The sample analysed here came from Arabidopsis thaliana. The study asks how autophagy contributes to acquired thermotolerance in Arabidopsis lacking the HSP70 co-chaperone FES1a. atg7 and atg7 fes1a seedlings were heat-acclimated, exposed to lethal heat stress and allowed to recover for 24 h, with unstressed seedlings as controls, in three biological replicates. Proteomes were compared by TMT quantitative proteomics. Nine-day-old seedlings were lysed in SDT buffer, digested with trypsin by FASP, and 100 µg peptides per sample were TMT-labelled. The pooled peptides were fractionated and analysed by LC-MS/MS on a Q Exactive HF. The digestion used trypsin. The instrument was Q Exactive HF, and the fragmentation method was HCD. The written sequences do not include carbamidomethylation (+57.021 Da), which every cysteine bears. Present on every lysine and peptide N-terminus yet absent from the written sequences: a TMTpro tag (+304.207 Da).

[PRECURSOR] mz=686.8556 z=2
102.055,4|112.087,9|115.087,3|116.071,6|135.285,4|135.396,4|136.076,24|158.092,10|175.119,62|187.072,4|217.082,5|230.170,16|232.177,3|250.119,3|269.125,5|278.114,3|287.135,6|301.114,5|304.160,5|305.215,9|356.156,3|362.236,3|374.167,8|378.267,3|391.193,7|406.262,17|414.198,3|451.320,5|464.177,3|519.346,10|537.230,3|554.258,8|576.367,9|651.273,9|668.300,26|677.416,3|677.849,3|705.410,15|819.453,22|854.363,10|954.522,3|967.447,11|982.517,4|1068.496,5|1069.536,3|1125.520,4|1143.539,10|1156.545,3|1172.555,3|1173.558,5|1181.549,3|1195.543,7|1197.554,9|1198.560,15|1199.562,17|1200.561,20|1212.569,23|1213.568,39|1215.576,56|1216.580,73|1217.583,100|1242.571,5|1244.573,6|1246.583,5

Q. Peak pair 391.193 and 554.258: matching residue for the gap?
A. The gap is 163.065, which matches tyrosine (Y), residue mass 163.063.

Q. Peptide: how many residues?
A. Peptide length = 9 residues.

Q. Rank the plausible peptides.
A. {"TLGENYSER": 0.99}

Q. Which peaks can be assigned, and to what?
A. 102.055 [imm(E)], 112.087 [imm(R-NH3)], 136.076 [imm(Y)], 158.092 [y1-NH3], 175.119 [y1], 287.135 [y2-NH3], 301.114 [int GEN], 304.160 [y2], 305.215 [tag ion], 374.167 [y3-NH3], 378.267 [a1], 391.193 [y3], 406.262 [b1], 414.198 [int LGEN], 464.177 [int GENY], 519.346 [b2], 537.230 [y4-NH3], 554.258 [y4], 576.367 [b3], 651.273 [y5-NH3], 668.300 [y5], 677.416 [a4], 677.849 [p-H2O²⁺], 705.410 [b4], 819.453 [b5], 854.363 [y7], 954.522 [a6], 967.447 [y8], 982.517 [b6]

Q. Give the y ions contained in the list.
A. y1, y2, y3, y4, y5, y7 and y8.

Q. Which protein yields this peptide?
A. Prohibitin-2, mitochondrial (PHB2, Q9ZNT7), residues 118 to 126; it is shared, with other genes numbering 1.

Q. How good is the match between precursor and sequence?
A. m/z (calc) = 686.8550; error = +0.8 ppm.